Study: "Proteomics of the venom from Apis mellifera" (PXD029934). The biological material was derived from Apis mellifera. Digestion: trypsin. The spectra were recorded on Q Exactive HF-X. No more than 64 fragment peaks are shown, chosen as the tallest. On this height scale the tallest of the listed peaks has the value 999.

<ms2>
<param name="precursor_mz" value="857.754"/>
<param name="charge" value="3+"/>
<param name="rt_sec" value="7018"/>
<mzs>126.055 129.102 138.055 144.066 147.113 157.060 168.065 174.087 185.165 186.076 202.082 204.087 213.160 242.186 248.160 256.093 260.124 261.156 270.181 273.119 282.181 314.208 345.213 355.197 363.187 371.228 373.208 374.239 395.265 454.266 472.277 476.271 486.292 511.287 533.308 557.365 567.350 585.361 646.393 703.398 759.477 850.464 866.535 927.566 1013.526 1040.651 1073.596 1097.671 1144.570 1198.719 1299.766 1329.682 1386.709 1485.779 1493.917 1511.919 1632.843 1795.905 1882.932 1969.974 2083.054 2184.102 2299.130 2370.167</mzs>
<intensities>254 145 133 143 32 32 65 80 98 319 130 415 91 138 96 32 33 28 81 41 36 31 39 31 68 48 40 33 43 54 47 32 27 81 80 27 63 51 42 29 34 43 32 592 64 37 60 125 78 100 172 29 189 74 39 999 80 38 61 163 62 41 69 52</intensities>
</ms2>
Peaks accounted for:
147.11	y1
248.16	y2
363.19	y3
476.27	y4
703.40	y6
850.46	y7
1013.53	y8
1144.57	y9
1329.68	y10
1386.71	y11
1485.78	y12
1632.84	y13
1795.91	y14
1882.93	y15
1969.97	y16
2083.05	y17
2184.10	y18
2299.13	y19
2370.17	y20
202.08	b2
273.12	b3
129.10	y1-H2O
256.09	b3-NH3
174.09	a2
Sequences that fit: {"NSADTISSYFVGK[Carbamidomethyl]MYFNLIDTK": "fairly high, 90%"}
Formula: C116H175N27O37S
Cleavages seen: 19 of 21
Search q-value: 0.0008